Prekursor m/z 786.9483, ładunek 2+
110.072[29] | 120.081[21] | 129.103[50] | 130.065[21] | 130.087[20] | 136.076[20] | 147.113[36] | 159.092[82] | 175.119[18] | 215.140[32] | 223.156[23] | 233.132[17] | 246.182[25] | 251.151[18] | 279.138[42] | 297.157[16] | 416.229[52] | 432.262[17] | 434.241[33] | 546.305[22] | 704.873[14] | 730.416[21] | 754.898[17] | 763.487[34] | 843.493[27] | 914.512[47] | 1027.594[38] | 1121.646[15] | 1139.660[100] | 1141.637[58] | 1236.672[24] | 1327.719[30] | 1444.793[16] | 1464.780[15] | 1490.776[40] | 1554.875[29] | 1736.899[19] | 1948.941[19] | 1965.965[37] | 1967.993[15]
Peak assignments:
120.08 → F immonium
129.10 → y1-H2O
130.09 → y1-NH3
147.11 → y1
159.09 → W immonium
246.18 → y2
297.16 → int PAQ
416.23 → b4-H2O
432.26 → y3
434.24 → b4
546.31 → y4
914.51 → b9
1027.59 → b10
1139.66 → y10
1141.64 → b11
1327.72 → b12
1444.79 → y13
Candidates, best first: {"KGFTPAQLAINWVK": "high"}
Mods: none
Calculated mass: 1571.8824 Da
Intensity explained: 55%
Species: Sordaria macrospora

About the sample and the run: The origin of the sample is Sordaria macrospora. Sample conditions: material: mycelium; medium: Sordaria Westergaard's medium with 50 nM biotin and 40 mg/L arginine; time: 4 days growth; treatment: biotin boost 10 µM, 30 min; extract: biotin affinity purification (Strep-Tactin). Proteins were digested with trypsin. The instrument was Q Exactive HF. Fragments with a clear isotope pattern were recalculated as singly charged ions.